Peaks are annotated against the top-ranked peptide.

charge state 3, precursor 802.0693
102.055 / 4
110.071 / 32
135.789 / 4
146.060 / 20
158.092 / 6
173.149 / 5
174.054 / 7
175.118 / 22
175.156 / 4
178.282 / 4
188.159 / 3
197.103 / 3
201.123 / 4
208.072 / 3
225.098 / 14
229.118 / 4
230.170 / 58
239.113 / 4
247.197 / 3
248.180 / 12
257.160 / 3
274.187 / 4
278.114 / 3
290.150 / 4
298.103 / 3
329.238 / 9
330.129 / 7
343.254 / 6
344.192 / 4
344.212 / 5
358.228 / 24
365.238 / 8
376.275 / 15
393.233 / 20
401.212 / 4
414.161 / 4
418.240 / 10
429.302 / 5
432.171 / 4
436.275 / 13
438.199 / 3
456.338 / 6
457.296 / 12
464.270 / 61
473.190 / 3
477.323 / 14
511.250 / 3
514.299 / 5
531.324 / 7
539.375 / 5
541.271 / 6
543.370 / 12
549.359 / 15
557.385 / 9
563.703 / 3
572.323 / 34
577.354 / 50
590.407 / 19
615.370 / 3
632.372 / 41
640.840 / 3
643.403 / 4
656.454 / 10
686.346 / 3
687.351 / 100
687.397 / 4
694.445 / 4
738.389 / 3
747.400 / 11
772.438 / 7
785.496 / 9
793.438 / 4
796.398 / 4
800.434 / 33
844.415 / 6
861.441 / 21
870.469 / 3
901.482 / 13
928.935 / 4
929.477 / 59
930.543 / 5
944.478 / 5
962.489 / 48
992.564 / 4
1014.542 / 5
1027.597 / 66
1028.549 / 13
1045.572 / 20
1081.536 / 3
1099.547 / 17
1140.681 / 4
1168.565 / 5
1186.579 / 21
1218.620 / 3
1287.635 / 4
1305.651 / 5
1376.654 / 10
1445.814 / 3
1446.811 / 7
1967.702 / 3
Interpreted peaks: b4+ (687.351), b6+ (929.477), cleaved tag (230.170), y9+ (962.489), y6+ (632.372), b3+ (572.323), b5+ (800.434), imm(H) (110.071), b1+ (358.228), y1+ (175.118), y8+ (861.441), y11+ (1186.579), y10+ (1099.547), SH internal (225.098), a6+ (901.482), b7+ (1028.549), b2+ (457.296), y7+ (747.400), y12+ (1376.654), y4+ (418.240), VDD internal (330.129), y5+ (531.324), a5+ (772.438), y8-NH3+ (844.415), y1-NH3+ (158.092), y10-H2O++ (541.271), a2+ (429.302), y9-H2O+ (944.478), y11-H2O+ (1168.565), b9+ (1305.651), y5-NH3+ (514.299), DL internal (229.118), DL-CO internal (201.123), y4-NH3+ (401.212), b9-H2O+ (1287.635), b14-NH3++ (928.935), precursor-NH3+++ (796.398), HT internal (239.113), VW[+3.9949] internal (290.150), imm(E) (102.055), y2+ (274.187), TNDT internal (432.171), y3-NH3+ (344.192), SH-CO internal (197.103), DDLE internal (473.190), W[+3.9949]S internal (278.114), b8+ (1218.620), y2-NH3+ (257.160), y10-H2O+ (1081.536)
Leading candidate: [+229.1629]-QVDDLEVW[+3.9949]SHTNDTIGSVR [fairly high]
Molecular formula: C99[13C]4H163N28[15N]O37
Calculated monoisotopic mass: 2403.1869 Da
Mass error: -0.4 ppm
Matched intensity: 58%
Bond coverage: 17 of 18
Source protein: Ubiquitin carboxyl-terminal hydrolase 9X (Usp9x, P70398)
Taxon: Mus musculus
Neutral mass: 2403.186 Da
Order not fixed by the main ion series: G16-S17

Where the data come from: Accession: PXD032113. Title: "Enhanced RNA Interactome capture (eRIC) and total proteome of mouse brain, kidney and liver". The sample comes from Mus musculus. Sample conditions: strain: C57BL/6J; genotype: wild type. Digestion was done with trypsin. Acquired on Orbitrap Fusion Lumos.